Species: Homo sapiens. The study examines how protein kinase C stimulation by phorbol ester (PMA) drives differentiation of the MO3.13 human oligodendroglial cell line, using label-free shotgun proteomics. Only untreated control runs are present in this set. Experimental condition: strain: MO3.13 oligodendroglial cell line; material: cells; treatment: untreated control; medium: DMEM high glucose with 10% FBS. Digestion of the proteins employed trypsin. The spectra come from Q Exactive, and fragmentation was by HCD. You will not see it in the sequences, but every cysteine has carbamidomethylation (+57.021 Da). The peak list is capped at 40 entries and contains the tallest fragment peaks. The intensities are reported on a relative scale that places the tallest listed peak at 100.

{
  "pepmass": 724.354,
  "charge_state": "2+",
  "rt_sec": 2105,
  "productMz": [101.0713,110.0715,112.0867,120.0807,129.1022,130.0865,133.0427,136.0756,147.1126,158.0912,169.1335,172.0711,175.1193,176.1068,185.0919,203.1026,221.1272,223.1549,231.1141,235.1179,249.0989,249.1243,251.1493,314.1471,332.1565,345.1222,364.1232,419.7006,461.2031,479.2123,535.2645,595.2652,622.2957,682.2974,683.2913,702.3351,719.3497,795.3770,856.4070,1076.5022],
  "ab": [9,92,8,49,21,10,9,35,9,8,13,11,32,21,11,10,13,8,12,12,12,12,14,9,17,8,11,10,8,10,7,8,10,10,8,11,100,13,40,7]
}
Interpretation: FTTEIHPSCVTR
Est. probability: 0.99
Modifications: only the fixed ones; Theoretical neutral mass: 1446.6925 Da; Explained intensity: 70%; Bond coverage: 7 of 11; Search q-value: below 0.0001; From protein: Ephrin type-A receptor 2 (EPHA2, P29317); Organism: Homo sapiens; Precursor neutral mass: 1446.693 Da; Residues the ladder does not order: F1-T2, T3-E4, C9-T11
What each peak is:
* 175.1193 = y1
* 535.2645 = y4
* 622.2957 = y5
* 719.3497 = y6
* 856.4070 = y7
* 249.1243 = b2
* 479.2123 = b4
* 158.0912 = y1-NH3
* 419.7006 = y7-H2O^2+
* 231.1141 = b2-H2O
* 332.1565 = b3-H2O
* 461.2031 = b4-H2O
* 221.1272 = a2
* 185.0919 = internal PS
* 203.1026 = internal TT
* 223.1549 = internal IH-CO
* 235.1179 = internal HP
* 251.1493 = internal IH
* 345.1222 = internal PSC
* 110.0715 = immonium H
* 112.0867 = immonium R-NH3
* 120.0807 = immonium F
* 133.0427 = immonium C(cam)